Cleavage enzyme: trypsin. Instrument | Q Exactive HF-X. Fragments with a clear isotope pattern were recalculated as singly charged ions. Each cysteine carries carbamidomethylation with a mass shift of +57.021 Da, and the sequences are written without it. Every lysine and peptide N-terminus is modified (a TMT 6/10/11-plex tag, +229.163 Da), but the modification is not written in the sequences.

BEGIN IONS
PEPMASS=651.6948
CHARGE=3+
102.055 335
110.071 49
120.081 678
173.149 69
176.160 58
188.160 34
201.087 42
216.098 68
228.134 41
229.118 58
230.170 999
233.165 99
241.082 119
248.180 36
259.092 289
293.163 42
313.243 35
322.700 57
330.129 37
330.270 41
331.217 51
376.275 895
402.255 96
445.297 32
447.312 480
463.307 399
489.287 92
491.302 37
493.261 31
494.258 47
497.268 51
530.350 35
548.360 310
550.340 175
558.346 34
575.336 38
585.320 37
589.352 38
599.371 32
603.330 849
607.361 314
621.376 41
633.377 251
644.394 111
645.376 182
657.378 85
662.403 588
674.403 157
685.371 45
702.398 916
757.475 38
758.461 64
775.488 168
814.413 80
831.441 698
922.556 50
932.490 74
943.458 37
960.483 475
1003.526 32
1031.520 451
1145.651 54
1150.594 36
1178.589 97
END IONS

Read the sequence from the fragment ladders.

At charge 3+, a precursor m/z of 651.6948 gives a neutral mass of 1952.063 Da.

Stepping through the y ions from the C-terminus, beginning from water plus a proton (19.018):
y1 376.275: +357.257 = K(+229.16)
y2 447.312: +71.037 = A
y3 548.360: +101.048 = T
y4 662.403: +114.043 = N
y5 775.488: +113.085 = L/I
y6 922.556: +147.068 = F
Step from the final y ion to the whole peptide (MH+): 1030.51 = a gap, left open

b series, N-terminal residue first, counted from a proton (1.007):
b1 331.217: +330.210 = T with the terminal +229.16
b2 402.255: +71.038 = A
b3 489.287: +87.032 = S
b4 603.330: +114.043 = N
b5 702.398: +99.068 = V
b6 831.441: +129.043 = E
b7 960.483: +129.042 = E
b8 1031.520: +71.037 = A
b9 1178.589: +147.069 = F

The match is the peptide TASNVEEAFINTAK. Its calculated mass is 1952.062 Da. Note that the steps do not separate L from I.

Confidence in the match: confident
Ion assignments: y1+ (376.275); y2+ (447.312); y3+ (548.360); y4+ (662.403); y5+ (775.488); y6+ (922.556); b1+ (331.217); b2+ (402.255); b3+ (489.287); b4+ (603.330); b5+ (702.398); b6+ (831.441); b7+ (960.483); b8+ (1031.520); b9+ (1178.589); y3-H2O+ (530.350); y4-H2O+ (644.394); y4-NH3+ (645.376); y4-H2O++ (322.700); y5-H2O+ (757.475); y5-NH3+ (758.461); b4-H2O+ (585.320); b5-NH3+ (685.371); b6-NH3+ (814.413); b7-NH3+ (943.458); a4+ (575.336); a5+ (674.403); a7+ (932.490); a8+ (1003.526); a9+ (1150.594); internal-EA (201.087); internal-NT (216.098); internal-IN (228.134); internal-VE (229.118); internal-EE-H2O (241.082); internal-EE (259.092); internal-EEA (330.129); immonium E (102.055); immonium F (120.081); cleaved tag (230.170)